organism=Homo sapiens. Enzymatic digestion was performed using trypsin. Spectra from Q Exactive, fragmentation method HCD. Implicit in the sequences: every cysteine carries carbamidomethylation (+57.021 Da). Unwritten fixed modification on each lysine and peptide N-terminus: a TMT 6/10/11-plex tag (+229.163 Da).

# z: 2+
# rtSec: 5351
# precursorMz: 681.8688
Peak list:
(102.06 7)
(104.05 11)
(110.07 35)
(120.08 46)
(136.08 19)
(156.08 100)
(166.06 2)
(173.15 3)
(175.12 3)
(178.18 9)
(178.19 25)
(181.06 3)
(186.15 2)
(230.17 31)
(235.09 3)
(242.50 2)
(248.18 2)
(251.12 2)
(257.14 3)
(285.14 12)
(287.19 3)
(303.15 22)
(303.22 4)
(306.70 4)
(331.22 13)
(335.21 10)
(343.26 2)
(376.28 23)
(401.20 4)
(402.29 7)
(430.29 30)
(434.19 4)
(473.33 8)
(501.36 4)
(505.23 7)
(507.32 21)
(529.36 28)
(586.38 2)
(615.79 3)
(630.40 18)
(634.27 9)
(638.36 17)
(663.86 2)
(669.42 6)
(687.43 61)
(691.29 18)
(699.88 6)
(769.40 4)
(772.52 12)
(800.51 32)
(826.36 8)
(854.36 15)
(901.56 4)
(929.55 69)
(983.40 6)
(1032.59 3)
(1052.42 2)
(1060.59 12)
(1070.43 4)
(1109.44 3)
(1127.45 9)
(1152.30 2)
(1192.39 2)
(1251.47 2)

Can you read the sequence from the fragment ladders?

For precursor m/z 681.8688 and charge 2+: neutral mass 1361.723 Da.

Here is the y series, read from the C-terminus and starting from water plus a proton (19.018):
y1 156.08: +137.06 = H
y2 303.15: +147.07 = F
y3 434.19: +131.04 = M
Step from the last y ion to MH+: 928.54 = an unassigned stretch

The b-ion series, read from the N-terminus, with a start of 1.007 (one proton):
b1 331.22: +330.21 = T with the terminal +229.16
b2 430.29: +99.07 = V
b3 529.36: +99.07 = V
b4 630.40: +101.04 = T
b5 687.43: +57.03 = G
b6 800.51: +113.08 = L/I
b7 929.55: +129.04 = E
b8 1060.59: +131.04 = M
Subtract the last b ion from the whole peptide (MH+, less water): 284.13 = a mass that would fit F + H

The match is the peptide TVVTGIEMFH. Its calculated mass is 1361.722 Da. The mass differences alone cannot distinguish L from I.

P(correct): 0.99
Annotated peaks:
- 156.08: y_1 +H
- 303.15: y_2 +F
- 434.19: y_3 +M
- 331.22: b_1 +T
- 430.29: b_2 +V
- 529.36: b_3 +V
- 630.40: b_4 +T
- 687.43: b_5 +G
- 800.51: b_6 +I
- 929.55: b_7 +E
- 1060.59: b_8 +M
- 285.14: y_2-H2O
- 669.42: b_5-H2O
- 303.22: a_1
- 402.29: a_2
- 501.36: a_3
- 772.52: a_6
- 901.56: a_7
- 1032.59: a_8
- 401.20: int TGIE
- 102.06: E immonium
- 104.05: M immonium
- 110.07: H immonium
- 120.08: F immonium
- 230.17: whole tag